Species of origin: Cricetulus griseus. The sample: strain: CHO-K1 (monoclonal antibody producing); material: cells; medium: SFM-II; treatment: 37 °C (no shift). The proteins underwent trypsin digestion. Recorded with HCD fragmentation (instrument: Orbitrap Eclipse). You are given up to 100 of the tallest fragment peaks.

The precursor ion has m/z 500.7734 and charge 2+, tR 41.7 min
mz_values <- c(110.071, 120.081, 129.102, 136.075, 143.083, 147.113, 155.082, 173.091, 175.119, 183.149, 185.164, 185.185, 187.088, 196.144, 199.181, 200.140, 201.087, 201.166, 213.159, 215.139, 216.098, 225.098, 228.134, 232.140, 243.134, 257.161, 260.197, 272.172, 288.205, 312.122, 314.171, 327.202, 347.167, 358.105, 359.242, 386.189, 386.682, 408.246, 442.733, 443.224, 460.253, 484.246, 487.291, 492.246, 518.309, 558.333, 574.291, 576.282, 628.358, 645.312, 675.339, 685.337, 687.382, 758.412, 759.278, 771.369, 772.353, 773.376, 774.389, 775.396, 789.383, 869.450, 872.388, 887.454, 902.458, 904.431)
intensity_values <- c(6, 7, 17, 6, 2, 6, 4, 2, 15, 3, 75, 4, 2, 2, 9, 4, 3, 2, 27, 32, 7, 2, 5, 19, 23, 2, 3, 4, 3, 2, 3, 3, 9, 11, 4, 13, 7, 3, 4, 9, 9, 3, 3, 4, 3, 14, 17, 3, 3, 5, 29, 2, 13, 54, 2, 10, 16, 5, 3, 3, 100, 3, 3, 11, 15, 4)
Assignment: LEAEAQALR
Estimated confidence: 0.99
Molecular formula: C42H73N13O15 | Explained intensity: 26% | Bond coverage: 8 of 8 | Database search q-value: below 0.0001 | Residues whose order the peaks leave open: none
Peak assignments: {"y1": 175.119, "a2": 215.139, "b2": 243.134, "y2": 288.205, "b3": 314.171, "y3": 359.242, "y4": 487.291, "y5": 558.333, "y6": 687.382, "y7": 758.412, "y8-H2O": 869.450, "y8": 887.454}